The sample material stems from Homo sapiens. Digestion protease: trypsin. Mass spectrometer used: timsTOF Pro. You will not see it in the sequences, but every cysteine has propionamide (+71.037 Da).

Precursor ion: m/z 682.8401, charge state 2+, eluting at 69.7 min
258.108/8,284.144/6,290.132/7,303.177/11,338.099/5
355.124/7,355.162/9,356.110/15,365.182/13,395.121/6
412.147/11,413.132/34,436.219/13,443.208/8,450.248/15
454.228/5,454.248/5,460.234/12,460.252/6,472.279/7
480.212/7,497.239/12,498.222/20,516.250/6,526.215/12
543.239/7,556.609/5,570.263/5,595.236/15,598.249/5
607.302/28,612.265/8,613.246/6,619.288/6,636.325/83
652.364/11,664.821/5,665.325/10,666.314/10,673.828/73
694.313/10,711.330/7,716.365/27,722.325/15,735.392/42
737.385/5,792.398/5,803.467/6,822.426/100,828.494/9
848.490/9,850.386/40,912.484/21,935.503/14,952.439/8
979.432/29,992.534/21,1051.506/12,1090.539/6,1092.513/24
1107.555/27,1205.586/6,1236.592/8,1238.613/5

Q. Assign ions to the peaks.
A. 258.108: b_2, 303.177: y_2, 355.124: b_3-H2O, 356.110: b_3-NH3, 412.147: b_4-H2O, 413.132: b_4-NH3, 450.248: y_3, 526.215: b_5-NH3, 543.239: b_5, 612.265: b_6-H2O, 613.246: b_6-NH3, 636.325: y_4, 673.828: precursor-H2O++, 711.330: b_7-H2O, 735.392: y_5, 822.426: y_6, 935.503: y_7, 992.534: y_8, 1090.539: y_9-NH3, 1107.555: y_9, 1236.592: y_10

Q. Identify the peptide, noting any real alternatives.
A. QEDGLSVWFQR (firm)

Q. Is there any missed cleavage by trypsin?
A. The peptide contains none.

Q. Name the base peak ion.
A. The peak at m/z 822.426 is y_6: the last 6 residues (SVWFQR), charge 1+.